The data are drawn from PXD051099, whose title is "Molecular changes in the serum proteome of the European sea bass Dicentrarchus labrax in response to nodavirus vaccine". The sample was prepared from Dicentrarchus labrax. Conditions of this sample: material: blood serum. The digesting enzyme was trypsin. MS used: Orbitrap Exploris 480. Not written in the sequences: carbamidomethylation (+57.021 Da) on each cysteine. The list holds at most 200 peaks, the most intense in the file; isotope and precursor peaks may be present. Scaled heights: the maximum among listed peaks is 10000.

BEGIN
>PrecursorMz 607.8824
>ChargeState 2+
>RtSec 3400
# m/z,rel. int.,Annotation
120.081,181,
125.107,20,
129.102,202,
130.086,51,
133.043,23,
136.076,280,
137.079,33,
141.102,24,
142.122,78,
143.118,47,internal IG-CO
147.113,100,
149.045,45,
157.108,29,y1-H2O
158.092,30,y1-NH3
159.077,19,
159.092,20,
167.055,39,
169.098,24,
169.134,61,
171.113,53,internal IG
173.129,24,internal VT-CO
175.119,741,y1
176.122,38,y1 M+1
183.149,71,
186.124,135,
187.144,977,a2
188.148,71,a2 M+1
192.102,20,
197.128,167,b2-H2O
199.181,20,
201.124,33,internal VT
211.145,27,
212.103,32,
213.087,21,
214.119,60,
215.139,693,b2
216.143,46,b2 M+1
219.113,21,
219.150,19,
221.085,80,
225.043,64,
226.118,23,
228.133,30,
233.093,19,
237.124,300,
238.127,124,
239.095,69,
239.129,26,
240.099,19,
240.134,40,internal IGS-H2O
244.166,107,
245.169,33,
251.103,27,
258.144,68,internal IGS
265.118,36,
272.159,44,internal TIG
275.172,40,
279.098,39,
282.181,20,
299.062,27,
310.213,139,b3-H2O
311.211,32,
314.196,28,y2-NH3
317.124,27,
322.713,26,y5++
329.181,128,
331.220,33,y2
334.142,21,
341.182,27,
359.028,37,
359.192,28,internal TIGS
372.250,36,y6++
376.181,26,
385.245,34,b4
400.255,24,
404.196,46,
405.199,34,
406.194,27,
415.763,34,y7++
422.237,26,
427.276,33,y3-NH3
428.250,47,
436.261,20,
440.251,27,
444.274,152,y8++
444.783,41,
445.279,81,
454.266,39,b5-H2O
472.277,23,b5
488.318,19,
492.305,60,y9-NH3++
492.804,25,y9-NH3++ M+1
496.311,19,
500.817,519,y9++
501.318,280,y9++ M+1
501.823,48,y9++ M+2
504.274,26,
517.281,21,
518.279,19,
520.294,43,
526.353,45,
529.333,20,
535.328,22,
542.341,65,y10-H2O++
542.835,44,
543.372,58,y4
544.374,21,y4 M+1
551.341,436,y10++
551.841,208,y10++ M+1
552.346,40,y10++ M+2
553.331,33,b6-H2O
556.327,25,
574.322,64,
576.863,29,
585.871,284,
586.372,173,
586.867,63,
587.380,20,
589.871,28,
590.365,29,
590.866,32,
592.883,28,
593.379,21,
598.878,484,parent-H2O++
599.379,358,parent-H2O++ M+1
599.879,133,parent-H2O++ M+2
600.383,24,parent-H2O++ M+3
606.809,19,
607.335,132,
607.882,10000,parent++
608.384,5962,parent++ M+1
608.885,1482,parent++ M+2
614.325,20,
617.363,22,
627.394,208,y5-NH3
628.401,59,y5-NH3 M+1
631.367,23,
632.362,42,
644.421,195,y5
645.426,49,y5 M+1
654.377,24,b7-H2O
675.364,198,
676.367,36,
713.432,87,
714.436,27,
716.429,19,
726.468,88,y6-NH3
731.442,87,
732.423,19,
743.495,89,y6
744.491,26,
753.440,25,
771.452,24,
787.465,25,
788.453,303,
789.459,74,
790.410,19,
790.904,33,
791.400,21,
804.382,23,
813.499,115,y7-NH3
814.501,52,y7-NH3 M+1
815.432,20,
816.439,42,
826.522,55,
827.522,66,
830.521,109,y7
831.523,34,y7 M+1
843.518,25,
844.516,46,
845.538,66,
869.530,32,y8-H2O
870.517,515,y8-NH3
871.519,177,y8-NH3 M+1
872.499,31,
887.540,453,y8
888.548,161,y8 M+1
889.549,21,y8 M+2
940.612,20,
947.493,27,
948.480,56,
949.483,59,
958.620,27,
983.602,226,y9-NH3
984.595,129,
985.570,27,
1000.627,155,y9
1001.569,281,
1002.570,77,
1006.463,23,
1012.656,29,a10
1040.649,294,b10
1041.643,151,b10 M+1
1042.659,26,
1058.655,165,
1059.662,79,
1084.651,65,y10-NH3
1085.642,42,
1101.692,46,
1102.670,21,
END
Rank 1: LTIGSVTVIRR (prob. 99%)
Elemental formula: C53H99N17O15
Theoretical neutral mass: 1213.7507 Da
Explained intensity: 79%
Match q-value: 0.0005
From protein: Inter-alpha-trypsin inhibitor heavy chain 3b, tandem duplicate 1 (LOC127372346, A0A8P4KPX1)
Location: 800-810
Protein's organism: Dicentrarchus labrax
Neutral mass: 1213.750 Da
Residues whose order the peaks leave open: V8-I9